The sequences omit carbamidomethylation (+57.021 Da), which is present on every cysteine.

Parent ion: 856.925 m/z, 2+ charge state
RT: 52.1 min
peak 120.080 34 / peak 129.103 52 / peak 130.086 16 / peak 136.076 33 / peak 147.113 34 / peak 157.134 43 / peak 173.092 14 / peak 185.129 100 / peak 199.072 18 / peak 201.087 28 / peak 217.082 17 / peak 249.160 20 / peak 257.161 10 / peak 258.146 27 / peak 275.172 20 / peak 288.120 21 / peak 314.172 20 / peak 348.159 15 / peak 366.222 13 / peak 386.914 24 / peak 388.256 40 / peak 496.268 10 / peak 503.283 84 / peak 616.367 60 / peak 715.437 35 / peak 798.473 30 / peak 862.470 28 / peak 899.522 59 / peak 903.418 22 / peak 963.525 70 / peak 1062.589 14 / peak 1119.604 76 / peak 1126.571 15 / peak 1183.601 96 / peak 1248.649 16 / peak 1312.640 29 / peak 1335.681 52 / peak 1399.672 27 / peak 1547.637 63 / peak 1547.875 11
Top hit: IAESEGYTM(ox)VLDLQK
Assignment confidence: high
Other candidates: nothing close
Mods: oxidation on M9; Molecular formula: C74H121N17O27S; Matched intensity: 86%; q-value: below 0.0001; Source protein: Outer membrane protein (FUT82_11225, A0A0B7GUJ8); Precursor neutral mass: 1711.835 Da
Explained peaks: y1 147.113 | y2 275.172 | y3 388.256 | y4 503.283 | y5 616.367 | y6 715.437 | y7 862.470 | y8 963.525 | y9 1126.571 | y10 1183.601 | y11 1312.640 | y12 1399.672 | b2 185.129 | b3 314.172 | y1-H2O 129.103 | y1-NH3 130.086 | y2-H2O 257.161 | y2-NH3 258.146 | y7-CH4SO 798.473 | y8-CH4SO 899.522 | y9-CH4SO 1062.589 | y10-CH4SO 1119.604 | y11-CH4SO 1248.649 | y12-CH4SO 1335.681 | a2 157.134 | AE-CO internal 173.092 | ES-H2O internal 199.072 | AE internal 201.087 | ES internal 217.082 | AES internal 288.120 | TM(ox)V internal 348.159 | imm Y 136.076

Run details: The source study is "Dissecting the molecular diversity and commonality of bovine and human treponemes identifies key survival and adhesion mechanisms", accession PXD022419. The peptides result from digestion with trypsin. Measured on Q Exactive.